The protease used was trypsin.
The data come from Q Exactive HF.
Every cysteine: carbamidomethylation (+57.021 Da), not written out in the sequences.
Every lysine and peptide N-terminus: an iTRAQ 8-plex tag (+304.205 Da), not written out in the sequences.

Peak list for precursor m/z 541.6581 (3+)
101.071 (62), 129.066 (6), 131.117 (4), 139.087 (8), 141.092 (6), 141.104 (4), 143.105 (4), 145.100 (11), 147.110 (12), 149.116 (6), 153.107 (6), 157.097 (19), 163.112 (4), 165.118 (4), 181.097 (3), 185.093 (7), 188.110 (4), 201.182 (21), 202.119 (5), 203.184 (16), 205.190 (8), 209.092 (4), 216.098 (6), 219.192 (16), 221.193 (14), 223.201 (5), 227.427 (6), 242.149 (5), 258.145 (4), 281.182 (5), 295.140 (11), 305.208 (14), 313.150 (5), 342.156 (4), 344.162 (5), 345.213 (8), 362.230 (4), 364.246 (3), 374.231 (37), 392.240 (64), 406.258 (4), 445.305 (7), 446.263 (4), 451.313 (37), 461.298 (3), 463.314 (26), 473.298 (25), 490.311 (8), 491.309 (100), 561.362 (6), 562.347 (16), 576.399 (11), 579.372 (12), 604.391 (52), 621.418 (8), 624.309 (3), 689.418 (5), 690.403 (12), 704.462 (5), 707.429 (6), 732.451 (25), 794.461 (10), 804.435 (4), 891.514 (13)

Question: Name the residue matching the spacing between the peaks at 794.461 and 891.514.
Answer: For a gap of 97.053, the match is proline (P), with residue mass 97.053.

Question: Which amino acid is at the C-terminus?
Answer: Lysine, i.e. K.

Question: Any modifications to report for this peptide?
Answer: Nope.

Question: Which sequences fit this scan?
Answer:
#1 SVLQPSQQK - 0.99

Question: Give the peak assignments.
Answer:
* 101.07 = imm(Q)
* 242.15 = internal-LQ
* 295.14 = internal-QPS-H2O
* 305.21 = cleaved tag
* 313.15 = internal-QPS
* 364.25 = a1
* 392.24 = b1
* 446.26 = y5 2+
* 451.31 = y1
* 463.31 = a2
* 473.30 = b2-H2O
* 491.31 = b2
* 561.36 = y2-H2O
* 562.35 = y2-NH3
* 576.40 = a3
* 579.37 = y2
* 604.39 = b3
* 689.42 = y3-H2O
* 690.40 = y3-NH3
* 707.43 = y3
* 732.45 = b4
* 794.46 = y4
* 891.51 = y5

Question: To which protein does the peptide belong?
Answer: Nck-associated protein 1 (NCKAP1, A0A452E1J8), residues 4 to 12 (shared; other genes: 2).

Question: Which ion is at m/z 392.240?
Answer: Ion: b1. m/z: 392.240. Corresponds to the first residue (S), charge 1+.

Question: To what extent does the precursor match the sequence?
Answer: The calculated m/z equals 541.6610; accordingly, the error equals -5.4 ppm.